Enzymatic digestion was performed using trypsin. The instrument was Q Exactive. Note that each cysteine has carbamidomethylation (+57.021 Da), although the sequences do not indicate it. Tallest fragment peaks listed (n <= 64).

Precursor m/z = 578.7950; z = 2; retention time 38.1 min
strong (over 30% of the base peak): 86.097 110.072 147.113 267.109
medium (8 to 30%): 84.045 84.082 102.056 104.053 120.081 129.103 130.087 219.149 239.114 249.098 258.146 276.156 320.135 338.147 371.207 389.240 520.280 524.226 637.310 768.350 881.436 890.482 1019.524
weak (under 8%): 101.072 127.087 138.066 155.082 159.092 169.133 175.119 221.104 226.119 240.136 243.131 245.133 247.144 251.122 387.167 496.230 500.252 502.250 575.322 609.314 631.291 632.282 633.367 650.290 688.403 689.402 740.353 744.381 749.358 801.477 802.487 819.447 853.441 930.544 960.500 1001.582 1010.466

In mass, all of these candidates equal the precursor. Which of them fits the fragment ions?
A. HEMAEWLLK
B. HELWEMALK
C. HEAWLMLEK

C, i.e. HEAWLMLEK. The b and y ions that match come to 6 for A, 5 for B and 14 for C.

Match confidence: 99%
Annotated peaks: 84.05: E-18 immonium | 84.08: K-17 immonium | 86.10: L/I immonium | 102.06: E immonium | 104.05: M immonium | 110.07: H immonium | 129.10: y1-18 | 130.09: y1-17 | 147.11: y1 | 159.09: W immonium | 239.11: a2 | 243.13: int. LE | 245.13: int. LM | 249.10: b2-18 | 258.15: y2-18 | 267.11: b2 | 276.16: y2 | 320.14: b3-18 | 338.15: b3 | 371.21: int. AWL | 387.17: int. EAW | 389.24: y3 | 496.23: a4 | 500.25: int. EAWL | 502.25: int. AWLM | 520.28: y4 | 524.23: b4 | 609.31: a5 | 633.37: y5 | 637.31: b5 | 740.35: a6 | 768.35: b6 | 819.45: y6 | 853.44: a7 | 881.44: b7 | 890.48: y7 | 1019.52: y8
Further peaks fit a co-eluting peptide: GPAQILLTGER (2+), giving 155.08: b2 | 175.12: y1 | 226.12: b3 | 575.32: y5 | 688.40: y6 | 801.48: y7